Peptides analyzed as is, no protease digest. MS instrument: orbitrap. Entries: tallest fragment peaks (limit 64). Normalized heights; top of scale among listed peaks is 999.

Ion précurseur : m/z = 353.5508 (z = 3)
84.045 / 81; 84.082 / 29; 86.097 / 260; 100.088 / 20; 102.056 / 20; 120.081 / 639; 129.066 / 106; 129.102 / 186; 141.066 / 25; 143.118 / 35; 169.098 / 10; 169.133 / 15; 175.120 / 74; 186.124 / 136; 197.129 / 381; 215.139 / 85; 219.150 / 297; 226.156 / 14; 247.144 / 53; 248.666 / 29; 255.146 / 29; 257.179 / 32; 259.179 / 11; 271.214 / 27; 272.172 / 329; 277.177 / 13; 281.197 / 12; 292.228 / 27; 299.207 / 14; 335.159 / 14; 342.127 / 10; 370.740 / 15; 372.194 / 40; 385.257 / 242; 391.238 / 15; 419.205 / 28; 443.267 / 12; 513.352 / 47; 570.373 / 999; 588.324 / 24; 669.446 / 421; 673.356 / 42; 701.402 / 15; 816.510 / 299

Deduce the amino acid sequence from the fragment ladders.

With a charge of 3+, the precursor at m/z 353.5508 amounts to 1057.631 Da as a neutral molecule.

Start at 19.018 (water plus a proton) and follow the y series from the C-terminus:
y1 175.120: +156.102 = R
y2 272.172: +97.052 = P
y3 385.257: +113.085 = L/I
y4 513.352: +128.095 = K
y5 570.373: +57.021 = G
y6 669.446: +99.073 = V
y7 816.510: +147.064 = F
From the end of the y ladder to the whole peptide (MH+): 242.13 = a gap that fits E + L/I, or K + N (order open)

Partial sequence: [242.13]FVGKLPR. Mass does not tell L from I, so L stands for either.

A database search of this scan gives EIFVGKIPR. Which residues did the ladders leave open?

The gap of 242.13 is EI, calculated 242.127.
Calculated mass 1057.628 Da; observed 1057.631 Da.

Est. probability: 99%
Identified fragments: imm. E-H2O = 84.045 | imm. K-NH3 = 84.082 | imm. L/I = 86.097 | a_1 = 102.056 | imm. F = 120.081 | y_1 = 175.120 | GK internal = 186.124 | a_2 = 215.139 | FV-CO internal = 219.150 | FV internal = 247.144 | y_4-NH3++ = 248.666 | y_2-NH3 = 255.146 | y_4++ = 257.179 | y_2 = 272.172 | y_5-NH3++ = 277.177 | GKI internal = 299.207 | b_3-H2O = 372.194 | y_3 = 385.257 | y_4 = 513.352 | y_5 = 570.373 | y_6 = 669.446 | y_7 = 816.510